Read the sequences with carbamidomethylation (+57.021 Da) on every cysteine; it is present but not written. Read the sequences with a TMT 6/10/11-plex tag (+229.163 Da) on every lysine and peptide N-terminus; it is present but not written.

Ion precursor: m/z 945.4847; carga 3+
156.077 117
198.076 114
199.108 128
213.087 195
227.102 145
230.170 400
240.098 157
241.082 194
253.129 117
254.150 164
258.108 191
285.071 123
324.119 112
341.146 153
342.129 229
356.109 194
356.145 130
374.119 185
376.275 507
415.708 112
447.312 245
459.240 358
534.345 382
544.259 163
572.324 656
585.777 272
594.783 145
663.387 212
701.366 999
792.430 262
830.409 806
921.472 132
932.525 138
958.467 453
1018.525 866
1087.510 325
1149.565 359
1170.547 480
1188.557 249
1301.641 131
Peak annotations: 701.366 = b4; 1018.525 = y7; 830.409 = b5; 572.324 = b3; 376.275 = y1; 1170.547 = b8-H2O; 958.467 = b6; 230.170 = tag ion; 534.345 = y3; 1149.565 = y8; 459.240 = b2; 1087.510 = b7; 792.430 = y5; 1188.557 = b8; 447.312 = y2; 663.387 = y4; 258.108 = internal EQ; 240.098 = internal EQ-H2O; 227.102 = internal PE; 921.472 = y6; 1301.641 = b9; 356.145 = internal PEE; 199.108 = internal PE-CO
Top hit: NDIEEQETLLGTIMPEEESAK
Confidence: 0.99
Other contenders: none close
Modified residues: only the fixed ones
Monoisotopic mass: 2833.4309 Da
Explained intensity: 76%
Source protein: DNA repair protein RAD50 (RAD50, Q92878)
Observed mass: 2833.432 Da
Stretches of unproven order: N1-D2, L10-I13

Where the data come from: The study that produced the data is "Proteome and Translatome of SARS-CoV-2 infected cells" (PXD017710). The sample was obtained from Homo sapiens. Conditions of this sample: run type: fraction series; material: cells; fraction: 1. Digestion enzyme: trypsin. Instrument: Q Exactive HF; fragmentation: HCD.